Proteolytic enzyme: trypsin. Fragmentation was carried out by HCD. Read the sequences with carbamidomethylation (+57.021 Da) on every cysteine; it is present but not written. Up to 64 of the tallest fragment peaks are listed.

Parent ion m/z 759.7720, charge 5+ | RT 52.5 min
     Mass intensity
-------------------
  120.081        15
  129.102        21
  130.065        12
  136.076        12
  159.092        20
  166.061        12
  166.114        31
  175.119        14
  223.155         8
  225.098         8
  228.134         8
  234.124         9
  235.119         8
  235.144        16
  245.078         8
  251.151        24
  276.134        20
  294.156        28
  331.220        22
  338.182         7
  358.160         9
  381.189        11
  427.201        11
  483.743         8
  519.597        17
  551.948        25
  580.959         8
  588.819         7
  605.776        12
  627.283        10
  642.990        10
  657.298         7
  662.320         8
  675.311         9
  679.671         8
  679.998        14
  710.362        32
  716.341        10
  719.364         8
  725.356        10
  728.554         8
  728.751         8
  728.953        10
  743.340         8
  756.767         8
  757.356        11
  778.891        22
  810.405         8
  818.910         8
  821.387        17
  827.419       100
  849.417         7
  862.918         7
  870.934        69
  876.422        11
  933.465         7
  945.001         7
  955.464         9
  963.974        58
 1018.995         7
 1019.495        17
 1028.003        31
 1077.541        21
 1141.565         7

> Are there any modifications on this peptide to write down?
Yes; carbamylation on the N-terminus.

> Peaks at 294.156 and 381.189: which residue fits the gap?
Delta = 87.033; match: serine (S) (residue mass 87.032).

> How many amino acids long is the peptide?
The peptide has 32 residues.

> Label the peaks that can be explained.
  175.119 y1
  331.220 y2
  166.114 y2++
  849.417 y8
  588.819 y11++
  710.362 y13++
  778.891 y14++
  519.597 y14+++
  827.419 y15++
  551.948 y15+++
  963.974 y17++
  642.990 y17+++
  1077.541 y19++
  1141.565 y20++
  810.405 y21+++
  728.554 y31^5
  294.156 b2
  381.189 b3
  657.298 b5
  627.283 b10++
  757.356 b12++
  821.387 b13++
  818.910 y15-NH3++
  955.464 y17-NH3++
  675.311 b11-NH3++
  129.102 a1
  225.098 internal HS
  228.134 internal QV
  235.119 internal PH
  245.078 internal DE
  276.134 internal FQ
  358.160 internal DEI
  120.081 F immonium
  159.092 W immonium
  728.751 y31^5 13C
  728.953 y31^5 13C2

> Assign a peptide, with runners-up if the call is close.
(carb)-LHSFESHKDEIFQVQWSPHNETILASSGTDRR - confident